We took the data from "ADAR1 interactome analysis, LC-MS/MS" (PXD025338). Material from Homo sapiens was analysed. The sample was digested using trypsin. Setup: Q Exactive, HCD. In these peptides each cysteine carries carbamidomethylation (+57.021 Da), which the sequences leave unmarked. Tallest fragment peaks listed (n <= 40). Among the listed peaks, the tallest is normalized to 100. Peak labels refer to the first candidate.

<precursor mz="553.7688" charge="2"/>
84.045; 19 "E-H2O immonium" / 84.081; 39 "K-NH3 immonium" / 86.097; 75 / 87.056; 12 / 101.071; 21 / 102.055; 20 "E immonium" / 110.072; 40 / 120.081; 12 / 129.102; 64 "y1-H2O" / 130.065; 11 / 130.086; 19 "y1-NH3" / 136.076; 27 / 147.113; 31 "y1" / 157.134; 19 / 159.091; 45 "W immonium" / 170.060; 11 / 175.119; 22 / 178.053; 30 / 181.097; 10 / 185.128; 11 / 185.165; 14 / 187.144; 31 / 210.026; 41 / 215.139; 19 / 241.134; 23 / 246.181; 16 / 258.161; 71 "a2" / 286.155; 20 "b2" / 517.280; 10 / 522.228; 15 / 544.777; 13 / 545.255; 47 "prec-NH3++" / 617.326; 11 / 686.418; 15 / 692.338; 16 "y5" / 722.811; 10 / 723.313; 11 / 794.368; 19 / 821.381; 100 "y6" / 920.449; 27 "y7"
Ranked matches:
1. WVEEMREK (98%)
Formula: C48H75N13O15S; Mass error: +0.4 ppm; Share of listed intensity explained: 49%; Backbone bonds with an ion: 4 of 7; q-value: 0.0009; Observed mass: 1105.523 Da; Residues the ladder does not order: E4-E7